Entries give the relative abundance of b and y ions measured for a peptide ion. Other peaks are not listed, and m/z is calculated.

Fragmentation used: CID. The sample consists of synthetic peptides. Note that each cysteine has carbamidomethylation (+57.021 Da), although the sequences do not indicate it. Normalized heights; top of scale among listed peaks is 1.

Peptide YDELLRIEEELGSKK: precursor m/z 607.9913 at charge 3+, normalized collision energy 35
266.676/0.02 = y5(2+)
279.098/0.19 = b2
395.708/0.02 = b6(2+)
408.140/0.09 = b3
419.261/0.13 = y4
452.250/0.03 = b7(2+)
460.240/0.02 = y8(2+)
516.782/0.12 = y9(2+)
521.224/0.06 = b4
532.345/0.13 = y5
581.293/0.09 = b9(2+)
594.833/0.19 = y10(2+)
634.308/0.02 = b5
645.814/0.08 = b10(2+)
651.375/0.30 = y11(2+)
661.388/0.08 = y6
702.356/0.03 = b11(2+)
707.917/0.24 = y12(2+)
730.867/0.01 = b12(2+)
772.438/1.00 = y13(2+)
774.383/0.04 = b13(2+)
790.409/0.21 = b6
829.952/0.38 = y14(2+)
838.430/0.02 = b14(2+)
903.493/0.01 = b7
919.473/0.08 = y8
1032.536/0.07 = b8
1161.579/0.02 = b9
1290.621/0.02 = b10
1460.727/0.01 = b12

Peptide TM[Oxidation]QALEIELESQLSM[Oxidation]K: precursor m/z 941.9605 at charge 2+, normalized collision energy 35
377.149/0.06 = b3
381.180/0.09 = y3
448.186/0.03 = b4
494.264/0.02 = y4
540.766/0.03 = y9(2+)
561.270/0.08 = b5
622.323/0.05 = y5
661.829/0.02 = y11(2+)
690.313/0.07 = b6
709.355/0.26 = y6
753.890/0.10 = y13(2+)
803.397/0.24 = b7
817.919/0.03 = y14(2+)
838.398/0.22 = y7
891.437/0.02 = y15(2+)
932.439/1.00 = b8
951.482/0.15 = y8
1045.523/0.09 = b9
1080.524/0.32 = y9
1174.566/0.17 = b10
1193.608/0.22 = y10
1261.598/0.05 = b11
1322.651/0.35 = y11
1389.657/0.07 = b12
1435.735/0.07 = y12
1502.741/0.25 = b13
1506.772/0.04 = y13
1589.773/0.02 = b14
1634.831/0.05 = y14
1736.808/0.02 = b15

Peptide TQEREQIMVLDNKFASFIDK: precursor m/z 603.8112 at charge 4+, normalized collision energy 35
230.114/0.05 = b2
262.140/0.01 = y2
305.166/0.01 = y5(2+)
359.156/0.01 = b3
375.224/0.01 = y3
386.683/0.03 = b6(2+)
414.219/0.03 = y7(2+)
443.225/0.10 = b7(2+)
466.254/0.03 = y12(3+)
478.266/0.01 = y8(2+)
508.745/0.09 = b8(2+)
509.934/0.09 = y13(3+)
515.257/0.03 = b4
522.292/0.02 = y4
529.272/0.04 = b13(3+)
535.287/0.35 = y9(2+)
547.629/0.04 = y14(3+)
558.279/0.14 = b9(2+)
578.294/0.06 = b14(3+)
590.315/0.20 = y15(3+)
592.801/0.22 = y10(2+)
609.324/0.03 = y5
614.821/0.02 = b10(2+)
633.329/0.02 = y16(3+)
644.300/0.01 = b5
649.343/0.25 = y11(2+)
672.335/0.05 = b11(2+)
680.361/0.08 = y6
685.363/0.07 = y17(3+)
698.877/0.39 = y12(2+)
717.702/0.01 = b18(3+)
728.377/1.00 = y18(3+)
729.356/0.19 = b12(2+)
756.044/0.03 = b19(3+)
764.397/0.42 = y13(2+)
771.063/0.08 = y19(3+)
772.358/0.08 = b6
793.404/0.04 = b13(2+)
820.939/0.11 = y14(2+)
827.430/0.08 = y7
866.938/0.04 = b14(2+)
885.442/0.09 = b7
902.457/0.02 = b15(2+)
1016.483/0.04 = b8
1019.507/0.02 = b17(2+)
1115.551/0.01 = b9

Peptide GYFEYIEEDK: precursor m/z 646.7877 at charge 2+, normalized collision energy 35
221.092/0.12 = b2
262.140/0.16 = y2
317.158/0.01 = y5(2+)
368.160/0.24 = b3
391.182/0.25 = y3
463.211/0.03 = y7(2+)
497.203/0.41 = b4
520.225/0.80 = y4
536.745/0.78 = y8(2+)
618.277/0.27 = y9(2+)
633.309/0.67 = y5
660.266/0.24 = b5
773.350/0.68 = b6
796.372/1.00 = y6
902.393/0.34 = b7
925.415/0.75 = y7
1031.436/0.16 = b8
1072.483/0.91 = y8
1146.463/0.17 = b9

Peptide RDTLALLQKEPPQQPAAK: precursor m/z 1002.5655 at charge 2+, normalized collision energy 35
386.240/0.10 = y4
514.298/0.05 = y5
611.333/0.01 = y11(2+)
724.417/0.03 = y13(2+)
739.410/0.06 = y7
759.936/0.04 = y14(2+)
809.949/0.02 = b14(2+)
836.462/1.00 = y8
858.476/0.01 = b15(2+)
867.001/0.32 = y16(2+)
893.994/0.01 = b16(2+)
924.515/0.57 = y17(2+)
929.513/0.05 = b17(2+)
965.505/0.07 = y9
1093.600/0.11 = y10
1168.668/0.29 = b10
1221.659/0.07 = y11
1265.721/0.02 = b11
1334.743/0.08 = y12
1447.827/0.06 = y13
1490.833/0.02 = b13
1518.864/0.02 = y14
1618.891/0.05 = b14

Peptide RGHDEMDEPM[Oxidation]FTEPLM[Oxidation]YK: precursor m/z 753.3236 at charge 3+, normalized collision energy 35
310.176/0.05 = y2
351.189/0.02 = b3
363.653/0.02 = b6(2+)
398.699/0.01 = y6(2+)
421.167/0.09 = b7(2+)
449.223/0.01 = y7(2+)
457.212/0.02 = y3
466.216/0.06 = b4
485.688/0.08 = b8(2+)
522.757/0.03 = y8(2+)
534.214/0.07 = b9(2+)
570.296/0.02 = y4
595.258/0.05 = b5
596.275/0.02 = y9(2+)
607.732/0.33 = b10(2+)
644.801/1.00 = y10(2+)
667.348/0.44 = y5
681.266/0.24 = b11(2+)
709.323/0.07 = y11(2+)
726.299/0.11 = b6
731.790/0.56 = b12(2+)
796.391/0.55 = y6
832.356/0.02 = y13(2+)
841.326/0.13 = b7
844.838/0.04 = b14(2+)
897.439/0.19 = y7
901.380/0.04 = b15(2+)
970.368/0.55 = b8
974.897/0.12 = b16(2+)
1044.507/0.19 = y8
1051.431/0.02 = y17(2+)
1056.429/0.06 = b17(2+)
1191.542/0.01 = y9
1214.457/0.02 = b10
1288.595/0.05 = y10
1462.573/0.01 = b12
1591.615/0.01 = b13

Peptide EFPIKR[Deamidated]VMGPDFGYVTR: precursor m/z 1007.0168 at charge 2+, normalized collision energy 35
374.171/0.03 = b3
375.235/0.07 = y3
487.255/0.02 = b4
538.298/0.03 = y4
578.813/0.09 = b10(2+)
595.320/0.20 = y5
615.350/0.04 = b5
621.303/0.01 = y11(2+)
699.845/0.04 = y12(2+)
709.860/0.12 = b12(2+)
738.371/0.02 = b13(2+)
742.388/1.00 = y6
763.893/0.20 = y13(2+)
772.435/0.05 = b6
819.903/0.02 = b14(2+)
820.435/0.02 = y14(2+)
857.415/0.06 = y7
868.961/0.62 = y15(2+)
869.437/0.15 = b15(2+)
871.504/0.08 = b7
942.495/0.47 = y16(2+)
954.468/0.50 = y8
1011.489/0.15 = y9
1059.566/0.04 = b9
1142.530/0.65 = y10
1241.598/0.68 = y11
1271.645/0.35 = b11
1398.683/0.20 = y12
1418.714/0.04 = b12
1526.778/0.03 = y13
1737.867/0.02 = b15

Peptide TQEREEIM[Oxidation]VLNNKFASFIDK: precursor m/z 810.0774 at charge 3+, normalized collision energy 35
258.132/0.01 = b4(2+)
262.140/0.11 = y2
305.166/0.02 = y5(2+)
322.654/0.05 = b5(2+)
340.684/0.02 = y6(2+)
359.156/0.06 = b3
375.224/0.07 = y3
387.175/0.03 = b6(2+)
443.717/0.10 = b7(2+)
478.266/0.06 = y8(2+)
515.257/0.07 = b4
517.235/0.28 = b8(2+)
522.292/0.20 = y4
535.287/0.25 = y9(2+)
566.769/0.22 = b9(2+)
592.309/0.25 = y10(2+)
609.324/0.17 = y5
623.311/0.05 = b10(2+)
644.300/0.16 = b5
648.851/0.15 = y11(2+)
680.361/0.53 = y6
698.385/0.22 = y12(2+)
737.354/0.09 = b12(2+)
771.903/0.31 = y13(2+)
773.342/0.65 = b6
801.401/1.00 = b13(2+)
827.430/0.73 = y7
828.445/0.40 = y14(2+)
874.935/0.19 = b14(2+)
886.427/0.46 = b7
892.966/0.07 = y15(2+)
910.454/0.22 = b15(2+)
953.970/0.16 = b16(2+)
955.525/0.29 = y8
957.487/0.12 = y16(2+)
1027.504/0.14 = b17(2+)
1033.462/0.44 = b8
1035.538/0.19 = y17(2+)
1069.568/0.41 = y9
1084.046/0.15 = b18(2+)
1100.059/0.02 = y18(2+)
1132.530/0.49 = b9
1141.560/0.76 = b19(2+)
1164.089/0.03 = y19(2+)
1183.611/0.61 = y10
1245.614/0.48 = b10
1296.695/0.14 = y11
1359.657/0.15 = b11
1473.700/0.26 = b12

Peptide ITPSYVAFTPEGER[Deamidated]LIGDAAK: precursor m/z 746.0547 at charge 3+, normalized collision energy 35
215.139/0.02 = b2
289.187/0.02 = y3
404.214/0.08 = y4
422.748/0.02 = y8(2+)
461.235/0.20 = y5
515.780/0.03 = y10(2+)
562.287/0.03 = b5
574.320/0.11 = y6
628.828/0.27 = y12(2+)
661.356/0.25 = b6
679.352/0.93 = y13(2+)
687.404/0.06 = y7
732.393/0.13 = b7
788.404/0.47 = y15(2+)
831.922/0.08 = b15(2+)
837.938/0.11 = y16(2+)
844.489/0.03 = y8
879.461/0.42 = b8
888.464/0.08 = b16(2+)
916.975/0.04 = b17(2+)
919.470/0.03 = y17(2+)
974.489/0.02 = b18(2+)
980.509/0.09 = b9
1010.007/0.04 = b19(2+)
1011.513/1.00 = y19(2+)
1030.553/0.01 = y10
1045.526/0.10 = b20(2+)
1206.604/0.01 = b11
1256.648/0.04 = y12